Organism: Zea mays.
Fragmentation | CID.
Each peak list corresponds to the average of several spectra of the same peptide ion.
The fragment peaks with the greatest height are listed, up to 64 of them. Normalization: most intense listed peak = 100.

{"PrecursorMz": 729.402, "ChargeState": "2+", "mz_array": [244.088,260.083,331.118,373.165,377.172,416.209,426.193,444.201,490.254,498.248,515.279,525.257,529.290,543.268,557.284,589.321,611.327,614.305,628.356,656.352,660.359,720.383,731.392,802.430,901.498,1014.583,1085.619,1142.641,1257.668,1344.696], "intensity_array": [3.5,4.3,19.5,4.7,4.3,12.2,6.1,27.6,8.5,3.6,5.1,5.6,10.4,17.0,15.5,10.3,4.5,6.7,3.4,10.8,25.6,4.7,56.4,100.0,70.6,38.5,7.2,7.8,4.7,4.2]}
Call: ISDGALVAAAVLSDR
Probability: 99%
Mods: none
Chemical formula: C62H108N18O22
Bonds covered: 12 of 14
Identified fragments: 377.172 (y3) | 490.254 (y4) | 589.321 (y5) | 660.359 (y6) | 731.392 (y7) | 802.430 (y8) | 901.498 (y9) | 1014.583 (y10) | 1085.619 (y11) | 1142.641 (y12) | 1257.668 (y13) | 1344.696 (y14) | 373.165 (b4) | 444.201 (b5) | 557.284 (b6) | 656.352 (b7) | 426.193 (b5-H2O) | 416.209 (a5) | 529.290 (a6) | 628.356 (a7) | 720.383 (p-H2O²⁺) | 244.088 (internal DGA) | 260.083 (internal SDG) | 331.118 (internal SDGA)